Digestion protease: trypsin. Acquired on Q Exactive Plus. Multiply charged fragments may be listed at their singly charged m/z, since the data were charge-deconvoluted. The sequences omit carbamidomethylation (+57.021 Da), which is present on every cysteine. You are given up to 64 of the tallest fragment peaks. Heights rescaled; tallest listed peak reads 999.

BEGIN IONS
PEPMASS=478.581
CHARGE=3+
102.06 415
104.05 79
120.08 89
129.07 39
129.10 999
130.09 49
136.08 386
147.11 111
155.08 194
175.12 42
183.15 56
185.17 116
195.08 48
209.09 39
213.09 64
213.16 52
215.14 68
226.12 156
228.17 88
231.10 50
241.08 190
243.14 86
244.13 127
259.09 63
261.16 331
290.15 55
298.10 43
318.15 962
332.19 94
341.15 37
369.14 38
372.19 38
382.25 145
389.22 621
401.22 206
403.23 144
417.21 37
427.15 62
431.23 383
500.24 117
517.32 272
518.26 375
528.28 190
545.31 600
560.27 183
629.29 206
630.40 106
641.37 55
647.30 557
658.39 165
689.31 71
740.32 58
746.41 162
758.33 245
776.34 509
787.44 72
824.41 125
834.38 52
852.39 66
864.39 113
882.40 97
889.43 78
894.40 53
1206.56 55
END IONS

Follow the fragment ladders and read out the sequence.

The precursor, m/z 478.581 with charge state 3+, has neutral mass 1432.721 Da.

Reading from the C-terminal end, the y series starts at water plus a proton (19.018):
y1 147.11: +128.09 = K
y2 261.16: +114.05 = N
y3 332.19: +71.03 = A
y4 389.22: +57.03 = G
y5 518.26: +129.04 = E
y6 647.30: +129.04 = E
y7 776.34: +129.04 = E
y8 889.43: +113.09 = L/I
y? 1206.56: +317.13 = tentatively M + W, order unknown
Gap from the last y ion to MH+: 227.17 = tentatively K + V, order unknown

With a proton (1.007) as the starting point, the b ladder from the N-terminus reads:
b2 228.17: +227.16 = tentatively K + V, order unknown
b4 382.25: +154.08 = tentatively G + P, order unknown
b5 545.31: +163.06 = Y
b6 658.39: +113.08 = L/I
b7 787.44: +129.05 = E

Reading, N- to C-terminus: [gap 227.16][gap 154.08]YLEEEGANK (unresolved stretches are given as masses). Mass does not tell L from I, so L stands for either.

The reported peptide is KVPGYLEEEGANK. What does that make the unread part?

227.16 Da is KV, whose residues add up to 227.163.
154.08 Da is PG, whose residues add up to 154.074.
Whole peptide: calculated 1432.720 Da, measured 1432.721.

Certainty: 0.99
Ion assignments: y1-H2O at 129.10, PGY internal at 318.15, y4 at 389.22, b5 at 545.31, y6 at 647.30, y7 at 776.34, imm E at 102.06, imm Y at 136.08, PGYL internal at 431.23, y5 at 518.26, y2 at 261.16, a5 at 517.32, y7-H2O at 758.33, y6-H2O at 629.29, PG internal at 155.08, b5-NH3 at 528.28, EE-H2O internal at 241.08, PGYLE internal at 560.27, b6 at 658.39, b4 at 382.25, y2-NH3 at 244.13, y1 at 147.11, a6 at 630.40, y3 at 332.19, b2 at 228.17, LE internal at 243.14, y8 at 889.43, b7 at 787.44, PGYLEE internal at 689.31, LE-CO internal at 215.14, EE internal at 259.09, b6-NH3 at 641.37, y11 at 1206.56, EE-CO internal at 231.10, y1-NH3 at 130.09, GA internal at 129.07, y4-NH3 at 372.19, VPGY internal at 417.21